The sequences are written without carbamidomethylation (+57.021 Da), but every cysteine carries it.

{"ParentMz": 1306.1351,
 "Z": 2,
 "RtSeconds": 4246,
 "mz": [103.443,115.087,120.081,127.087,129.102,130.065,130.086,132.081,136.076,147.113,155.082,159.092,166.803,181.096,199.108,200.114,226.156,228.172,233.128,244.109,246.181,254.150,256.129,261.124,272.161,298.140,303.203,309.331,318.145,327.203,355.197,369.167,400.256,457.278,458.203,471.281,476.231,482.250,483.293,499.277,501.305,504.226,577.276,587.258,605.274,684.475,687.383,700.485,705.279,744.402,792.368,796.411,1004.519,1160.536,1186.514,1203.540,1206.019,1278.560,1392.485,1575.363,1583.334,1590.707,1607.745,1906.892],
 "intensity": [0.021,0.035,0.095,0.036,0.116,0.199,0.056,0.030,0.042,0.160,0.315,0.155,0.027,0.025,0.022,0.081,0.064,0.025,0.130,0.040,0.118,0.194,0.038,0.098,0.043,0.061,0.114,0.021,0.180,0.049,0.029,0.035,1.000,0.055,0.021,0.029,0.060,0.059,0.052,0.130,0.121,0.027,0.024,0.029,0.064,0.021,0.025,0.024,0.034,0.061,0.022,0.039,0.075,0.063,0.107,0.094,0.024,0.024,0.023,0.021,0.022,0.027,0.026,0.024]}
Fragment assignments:
* 120.08 = imm(F)
* 127.09 = PG-28 internal
* 129.10 = y1-18
* 130.09 = y1-17
* 136.08 = imm(Y)
* 147.11 = y1
* 155.08 = PG internal
* 159.09 = imm(W)
* 181.10 = TP-18 internal
* 199.11 = TP internal
* 200.11 = b1
* 228.17 = y2-18
* 233.13 = PY-28 internal
* 244.11 = GW internal
* 246.18 = y2
* 254.15 = PGV internal
* 256.13 = TPG internal
* 261.12 = PY internal
* 298.14 = PAE internal
* 303.20 = y3
* 318.15 = PYG internal
* 355.20 = TPGV internal
* 369.17 = b2-17
* 400.26 = y4
* 471.28 = a3
* 482.25 = b3-17
* 483.29 = y5-18
* 499.28 = b3
* 501.31 = y5
* 504.23 = PYGW internal
* 605.27 = PYGWT internal
* 687.38 = y6
* 744.40 = y7
* 796.41 = b6
* 1004.52 = y9
* 1186.51 = b9-17
* 1203.54 = b9
* 1590.71 = b13-17
* 1607.75 = b13
* 1906.89 = b16-18
Possible identities:
* [+43.0058]-RWLPAEYEDGFSLPYGWTPGVK (99%)
Mods: carbamylation on the N-terminus
Chemical formula: C124H171N29O34
Error: +0.5 ppm
Explained intensity: 81%
From protein: Myeloperoxidase (MPO, P05164)
Location: 197-218
Species: Homo sapiens
Neutral mass: 2610.256 Da

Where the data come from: The sample was taken from Homo sapiens. Sample details: clinical group: histologically normal; time: adult; material: monocytes; extract: basic reversed-phase peptide fractionation; method: basic reversed-phase fractionation, LTQ Orbitrap Velos; fraction: 01. The fragmentation method was HCD.